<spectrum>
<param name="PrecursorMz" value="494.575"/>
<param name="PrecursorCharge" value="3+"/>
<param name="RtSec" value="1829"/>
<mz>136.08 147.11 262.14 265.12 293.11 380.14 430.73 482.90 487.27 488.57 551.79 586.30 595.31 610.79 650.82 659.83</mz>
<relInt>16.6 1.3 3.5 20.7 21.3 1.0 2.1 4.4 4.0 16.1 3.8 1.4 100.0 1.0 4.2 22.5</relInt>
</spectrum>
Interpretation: YESEIARLEEDK (99%)
Molecular formula: C63H100N16O25
Backbone bonds with an ion: 7 of 11
Order not fixed by the main ion series: A6-E10
Peak assignments:
| m/z | ion |
|---|---|
| 136.08 | immonium Y |
| 147.11 | y1 |
| 262.14 | y2 |
| 265.12 | a2 |
| 293.11 | b2 |
| 380.14 | b3 |
| 430.73 | y7++ |
| 487.27 | y8++ |
| 488.57 | p-H2O+++ |
| 551.79 | y9++ |
| 586.30 | y10-H2O++ |
| 595.31 | y10++ |
| 610.79 | b10++ |
| 650.82 | y11-H2O++ |
| 659.83 | y11++ |

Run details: The fragmentation method was HCD. The sample consists of synthetic peptides.